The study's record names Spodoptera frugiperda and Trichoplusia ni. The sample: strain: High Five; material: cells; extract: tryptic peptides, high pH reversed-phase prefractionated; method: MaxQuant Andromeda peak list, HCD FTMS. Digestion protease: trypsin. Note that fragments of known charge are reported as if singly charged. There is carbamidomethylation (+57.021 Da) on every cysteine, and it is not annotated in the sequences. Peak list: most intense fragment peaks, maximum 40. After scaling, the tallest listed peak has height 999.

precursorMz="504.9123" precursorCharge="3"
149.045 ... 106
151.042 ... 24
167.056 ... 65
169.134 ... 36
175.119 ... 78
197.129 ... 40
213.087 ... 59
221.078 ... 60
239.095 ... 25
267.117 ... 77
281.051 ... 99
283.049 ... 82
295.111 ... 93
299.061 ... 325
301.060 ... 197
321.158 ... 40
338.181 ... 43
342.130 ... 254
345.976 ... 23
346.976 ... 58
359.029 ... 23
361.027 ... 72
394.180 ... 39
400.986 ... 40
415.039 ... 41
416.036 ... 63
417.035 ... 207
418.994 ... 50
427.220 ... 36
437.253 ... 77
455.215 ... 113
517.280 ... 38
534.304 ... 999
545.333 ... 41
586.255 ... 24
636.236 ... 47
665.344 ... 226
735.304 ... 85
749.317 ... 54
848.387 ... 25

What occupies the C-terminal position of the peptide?
Arginine, i.e. R.

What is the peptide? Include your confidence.
MYVPDEIMPVYR
Est. probability: 99%

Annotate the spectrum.
534.304: y4, 342.130: int. PDE, 665.344: y5, 455.215: int. PDEI, 295.111: b2, 735.304: b6, 175.119: y1, 437.253: y3, 267.117: a2, 213.087: int. PD, 338.181: y2, 197.129: int. VP, 321.158: y2-17, 394.180: b3, 517.280: y4-17, 169.134: int. VP-28, 848.387: b7, 586.255: int. PDEIM

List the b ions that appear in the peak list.
b2, b3, b6 and b7.

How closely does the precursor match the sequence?
The calculated m/z comes out at 504.9124, for an error of -0.1 ppm.

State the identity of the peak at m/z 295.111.
m/z 295.111 corresponds to b2, i.e. the first 2 residues (MY), charge 1+.